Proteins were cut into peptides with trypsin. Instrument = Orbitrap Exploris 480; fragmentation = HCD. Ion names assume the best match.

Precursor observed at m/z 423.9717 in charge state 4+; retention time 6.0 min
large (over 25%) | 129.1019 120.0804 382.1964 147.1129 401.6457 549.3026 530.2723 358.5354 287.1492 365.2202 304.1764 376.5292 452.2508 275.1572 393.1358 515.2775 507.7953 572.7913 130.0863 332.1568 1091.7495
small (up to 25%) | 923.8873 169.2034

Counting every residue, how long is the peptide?
14 residues.

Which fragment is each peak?
y1 at 147.1129; y3 at 365.2202; y4 at 452.2508; y5 at 549.3026; y5^2+ at 275.1572; b2 at 304.1764; b4 at 530.2723; b8^2+ at 515.2775; b9^2+ at 572.7913; b9^3+ at 382.1964; y1-H2O at 129.1019; y1-NH3 at 130.0863; b2-NH3 at 287.1492; Imm-F at 120.0804

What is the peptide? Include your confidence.
FRPEEKKNDPSFAK (almost certain, 99%)

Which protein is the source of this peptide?
Phosphoglycerate kinase (pgk, A0A4V1GMC8), residues 121 to 134.

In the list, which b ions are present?
b2, b4, b8 and b9.